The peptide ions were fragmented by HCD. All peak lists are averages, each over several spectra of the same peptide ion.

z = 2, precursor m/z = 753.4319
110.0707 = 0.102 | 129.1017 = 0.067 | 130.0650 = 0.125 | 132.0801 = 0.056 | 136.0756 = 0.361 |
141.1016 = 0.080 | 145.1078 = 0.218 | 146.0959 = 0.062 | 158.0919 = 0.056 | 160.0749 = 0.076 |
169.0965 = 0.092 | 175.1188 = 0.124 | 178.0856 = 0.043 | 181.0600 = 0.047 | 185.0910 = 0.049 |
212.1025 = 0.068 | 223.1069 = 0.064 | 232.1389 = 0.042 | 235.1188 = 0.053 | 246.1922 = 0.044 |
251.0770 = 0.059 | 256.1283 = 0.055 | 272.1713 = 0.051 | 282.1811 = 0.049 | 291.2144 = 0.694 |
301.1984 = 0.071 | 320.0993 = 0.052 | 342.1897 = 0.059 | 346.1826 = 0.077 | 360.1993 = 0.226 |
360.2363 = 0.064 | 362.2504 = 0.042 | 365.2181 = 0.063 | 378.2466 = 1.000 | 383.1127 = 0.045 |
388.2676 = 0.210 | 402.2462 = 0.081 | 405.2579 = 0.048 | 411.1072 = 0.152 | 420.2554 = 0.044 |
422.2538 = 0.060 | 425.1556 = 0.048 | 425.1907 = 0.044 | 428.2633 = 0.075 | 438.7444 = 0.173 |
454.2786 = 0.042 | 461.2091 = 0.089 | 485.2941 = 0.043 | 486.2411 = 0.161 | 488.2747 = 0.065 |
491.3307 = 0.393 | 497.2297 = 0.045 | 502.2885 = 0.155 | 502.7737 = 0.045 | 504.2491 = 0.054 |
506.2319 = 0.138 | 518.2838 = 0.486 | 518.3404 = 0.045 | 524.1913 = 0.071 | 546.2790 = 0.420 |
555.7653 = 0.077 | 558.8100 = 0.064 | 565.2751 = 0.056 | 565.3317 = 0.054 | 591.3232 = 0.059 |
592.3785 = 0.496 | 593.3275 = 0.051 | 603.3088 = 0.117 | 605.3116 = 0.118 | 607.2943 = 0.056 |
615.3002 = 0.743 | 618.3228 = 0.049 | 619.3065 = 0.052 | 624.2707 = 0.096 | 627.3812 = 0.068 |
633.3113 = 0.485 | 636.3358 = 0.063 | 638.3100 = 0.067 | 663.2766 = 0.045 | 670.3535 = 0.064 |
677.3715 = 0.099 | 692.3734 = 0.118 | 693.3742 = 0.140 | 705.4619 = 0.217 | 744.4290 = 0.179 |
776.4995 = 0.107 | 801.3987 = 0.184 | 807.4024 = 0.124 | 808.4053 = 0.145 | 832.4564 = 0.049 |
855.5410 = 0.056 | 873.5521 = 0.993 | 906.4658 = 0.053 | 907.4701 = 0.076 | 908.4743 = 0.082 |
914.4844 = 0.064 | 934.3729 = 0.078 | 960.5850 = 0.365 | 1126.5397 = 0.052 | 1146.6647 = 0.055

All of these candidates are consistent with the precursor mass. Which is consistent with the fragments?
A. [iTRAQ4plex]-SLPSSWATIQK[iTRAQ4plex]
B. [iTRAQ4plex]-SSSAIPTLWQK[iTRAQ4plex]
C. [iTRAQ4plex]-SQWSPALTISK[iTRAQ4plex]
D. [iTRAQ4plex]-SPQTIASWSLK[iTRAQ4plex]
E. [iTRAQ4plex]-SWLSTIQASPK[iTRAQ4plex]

C, sequence [iTRAQ4plex]-SQWSPALTISK[iTRAQ4plex]. How many b and y ions match? 2 for A, 2 for B, 15 for C, 3 for D and 6 for E.

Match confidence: 0.99
Assigned peaks: 291.2144 (y1); 378.2466 (y2); 491.3307 (y3); 592.3785 (y4); 705.4619 (y5); 776.4995 (y6); 873.5521 (y7); 960.5850 (y8); 1146.6647 (y9); 232.1389 (b1); 360.1993 (b2); 546.2790 (b3); 633.3113 (b4); 801.3987 (b6); 914.4844 (b7); 360.2363 (y2-H2O); 855.5410 (y7-H2O); 342.1897 (b2-H2O); 615.3002 (b4-H2O); 518.2838 (a3); 605.3116 (a4); 744.4290 (p-H2O²⁺); 141.1016 (int. PA-CO); 169.0965 (int. PA); 185.0910 (int. SP); 256.1283 (int. SPA); 282.1811 (int. PAL); 145.1078 (cleaved tag)